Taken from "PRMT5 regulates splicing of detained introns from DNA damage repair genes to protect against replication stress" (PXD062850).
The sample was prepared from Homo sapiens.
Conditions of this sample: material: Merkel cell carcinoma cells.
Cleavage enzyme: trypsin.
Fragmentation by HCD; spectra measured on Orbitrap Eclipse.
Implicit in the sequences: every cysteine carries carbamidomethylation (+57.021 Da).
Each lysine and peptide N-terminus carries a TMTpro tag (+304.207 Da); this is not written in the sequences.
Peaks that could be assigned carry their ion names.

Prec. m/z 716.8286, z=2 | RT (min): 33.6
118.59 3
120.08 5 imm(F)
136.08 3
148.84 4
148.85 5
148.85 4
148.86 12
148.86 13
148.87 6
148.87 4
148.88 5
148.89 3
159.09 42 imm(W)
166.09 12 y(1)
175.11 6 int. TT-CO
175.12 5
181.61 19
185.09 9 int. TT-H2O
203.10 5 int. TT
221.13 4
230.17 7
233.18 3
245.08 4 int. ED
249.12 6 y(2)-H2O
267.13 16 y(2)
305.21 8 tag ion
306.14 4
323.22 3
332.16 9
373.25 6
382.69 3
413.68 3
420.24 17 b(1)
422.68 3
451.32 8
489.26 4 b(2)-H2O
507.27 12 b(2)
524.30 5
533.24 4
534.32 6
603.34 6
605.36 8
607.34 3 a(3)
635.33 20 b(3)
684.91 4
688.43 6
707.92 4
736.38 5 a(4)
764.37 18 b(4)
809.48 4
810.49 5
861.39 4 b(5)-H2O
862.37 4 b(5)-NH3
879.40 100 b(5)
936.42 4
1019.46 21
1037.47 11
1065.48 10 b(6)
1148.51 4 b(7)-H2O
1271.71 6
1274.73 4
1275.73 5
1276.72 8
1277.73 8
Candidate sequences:
1) DSQEDWTTF: firm
Modifications: only the fixed ones; Elemental formula: C57[13C]7H90N12[15N]2O23; Calculated monoisotopic mass: 1431.6479 Da; Precursor error: -3.6 ppm; Explained intensity: 55%; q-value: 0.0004; Source protein: Phosphatidylinositol 3,4,5-trisphosphate 5-phosphatase 2 (INPPL1, O15357); Protein positions: 351-359; Organism: Homo sapiens; Neutral mass: 1431.643 Da; Cleavage: one end was not made by the enzyme